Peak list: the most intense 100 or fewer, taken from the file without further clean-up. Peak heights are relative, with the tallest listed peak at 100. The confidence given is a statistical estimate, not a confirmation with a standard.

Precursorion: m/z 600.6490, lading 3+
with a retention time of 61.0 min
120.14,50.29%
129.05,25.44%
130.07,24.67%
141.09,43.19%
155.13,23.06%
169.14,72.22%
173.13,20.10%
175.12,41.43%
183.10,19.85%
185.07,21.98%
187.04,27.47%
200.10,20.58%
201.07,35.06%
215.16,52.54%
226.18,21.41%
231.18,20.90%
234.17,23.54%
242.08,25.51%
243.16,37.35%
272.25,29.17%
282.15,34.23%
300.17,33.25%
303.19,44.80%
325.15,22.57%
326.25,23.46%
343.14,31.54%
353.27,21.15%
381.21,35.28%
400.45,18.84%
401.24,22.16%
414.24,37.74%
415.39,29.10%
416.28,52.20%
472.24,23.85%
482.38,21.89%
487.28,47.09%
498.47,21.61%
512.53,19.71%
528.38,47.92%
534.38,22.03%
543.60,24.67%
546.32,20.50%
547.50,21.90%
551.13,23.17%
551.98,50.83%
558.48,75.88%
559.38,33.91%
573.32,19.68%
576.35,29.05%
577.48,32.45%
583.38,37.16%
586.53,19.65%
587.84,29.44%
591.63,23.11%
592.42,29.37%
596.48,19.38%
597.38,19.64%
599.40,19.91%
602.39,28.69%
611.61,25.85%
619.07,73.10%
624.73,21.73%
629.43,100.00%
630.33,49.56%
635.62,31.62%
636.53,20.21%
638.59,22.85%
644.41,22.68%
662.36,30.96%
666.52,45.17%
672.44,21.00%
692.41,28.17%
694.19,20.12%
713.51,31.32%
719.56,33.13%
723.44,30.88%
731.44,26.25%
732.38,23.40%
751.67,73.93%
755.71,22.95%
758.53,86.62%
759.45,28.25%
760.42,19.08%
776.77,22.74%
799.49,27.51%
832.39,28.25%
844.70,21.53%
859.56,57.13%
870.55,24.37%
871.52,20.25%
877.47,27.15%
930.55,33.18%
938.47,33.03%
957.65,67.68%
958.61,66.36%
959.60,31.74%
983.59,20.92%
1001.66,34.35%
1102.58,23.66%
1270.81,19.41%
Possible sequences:
  EAVVM[+15.9949]PGVAATEAAALQR: 99%
Elemental formula: C76H130N22O26S | Precursor mass error: +0.2 ppm | Matched intensity: 33% | Cleavages seen: 14 of 17 | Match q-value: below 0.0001 | Species: Toxoplasma gondii
Assigned peaks:
173.13 a2
175.12 y1
183.10 b2-18
201.07 b2
272.25 a3
282.15 b3-18
300.17 b3
303.19 y2
381.21 b4-18
416.28 y3
487.28 y4
546.32 b5
551.13 y11(2+)
558.48 y5
559.38 y5 iso1
577.48 b12-18(2+)
586.53 b12(2+)
629.43 y6
630.33 y6 iso1
758.53 y7
759.45 y7 iso1
799.49 b8
859.56 y8
870.55 b9
930.55 y9
983.59 y10-18
1001.66 y10

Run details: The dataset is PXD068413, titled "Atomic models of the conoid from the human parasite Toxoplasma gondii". Sample: Toxoplasma gondii. Digestion protease: trypsin. Run on Orbitrap Eclipse. Fragments were measured at unit resolution, so match them within 0.5 m/z.